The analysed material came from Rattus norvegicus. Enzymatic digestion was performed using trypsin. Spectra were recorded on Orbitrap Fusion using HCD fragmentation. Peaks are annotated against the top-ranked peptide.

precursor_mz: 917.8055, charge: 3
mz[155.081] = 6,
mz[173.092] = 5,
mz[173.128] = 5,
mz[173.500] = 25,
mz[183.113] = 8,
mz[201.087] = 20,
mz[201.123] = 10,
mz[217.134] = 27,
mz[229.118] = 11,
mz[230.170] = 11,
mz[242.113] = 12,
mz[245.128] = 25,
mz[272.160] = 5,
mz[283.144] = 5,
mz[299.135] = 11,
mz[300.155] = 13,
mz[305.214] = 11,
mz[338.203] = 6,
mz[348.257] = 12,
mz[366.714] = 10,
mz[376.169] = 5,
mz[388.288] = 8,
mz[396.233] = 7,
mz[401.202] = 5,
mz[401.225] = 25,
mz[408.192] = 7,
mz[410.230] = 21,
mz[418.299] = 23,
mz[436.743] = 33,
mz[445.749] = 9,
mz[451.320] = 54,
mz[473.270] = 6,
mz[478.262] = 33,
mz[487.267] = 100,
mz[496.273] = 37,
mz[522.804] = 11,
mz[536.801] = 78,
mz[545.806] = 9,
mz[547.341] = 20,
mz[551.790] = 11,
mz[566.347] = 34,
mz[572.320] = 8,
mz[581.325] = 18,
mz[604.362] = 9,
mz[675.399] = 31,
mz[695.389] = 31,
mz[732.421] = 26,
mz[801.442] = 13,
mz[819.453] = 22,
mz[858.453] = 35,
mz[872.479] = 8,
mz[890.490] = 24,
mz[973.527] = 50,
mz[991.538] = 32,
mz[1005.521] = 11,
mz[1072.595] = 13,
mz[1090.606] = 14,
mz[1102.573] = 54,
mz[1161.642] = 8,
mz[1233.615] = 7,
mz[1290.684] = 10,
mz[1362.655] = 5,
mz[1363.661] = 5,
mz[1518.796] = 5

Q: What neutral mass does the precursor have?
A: 2750.395 Da; that is (m/z − 1.00728) times 3.

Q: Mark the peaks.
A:
mz,ion
451.32,y1 +K[TMTpro]
566.35,y2 +D
695.39,y3 +E
858.45,y4 +Y
1005.52,y5 +F
1102.57,y6 +P
551.79,y6 2+
1233.62,y7 +M
1362.66,y8 +E
418.30,b1 +[TMTpro]-L
547.34,b2 +E
604.36,b3 +G
675.40,b4 +A
732.42,b5 +G
819.45,b6 +S
890.49,b7 +A
991.54,b8 +T
1090.61,b9 +V
1161.64,b10 +A
1290.68,b11 +E
1518.80,b13 +VE
801.44,b6-H2O
872.48,b7-H2O
973.53,b8-H2O
1072.60,b9-H2O
155.08,int(AT-H2O)
173.09,int(AT)
173.13,int(TV-CO)
183.11,int(TV-H2O)
201.09,int(AE)
201.12,int(TV)
217.13,int(PF-CO)
229.12,int(EV)
245.13,int(PF)
272.16,int(ATV)
300.16,int(VAE)
376.17,int(MPF)
401.20,int(TVAE)
408.19,int(PFY)
305.21,tag ion
1363.66,y8 13C

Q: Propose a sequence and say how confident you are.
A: [TMTpro]-LEGAGSATVAEVEMPFYEDK[TMTpro] (prob. 99%)

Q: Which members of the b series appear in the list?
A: b1, b2, b3, b4, b5, b6, b7, b8, b9, b10, b11 and b13.

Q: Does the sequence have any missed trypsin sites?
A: Missed cleavages: none.

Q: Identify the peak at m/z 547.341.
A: That peak, m/z 547.341, is b2: the first 2 residues (LE), charge 1+.

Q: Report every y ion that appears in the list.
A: y1, y2, y3, y4, y5, y6, y7 and y8.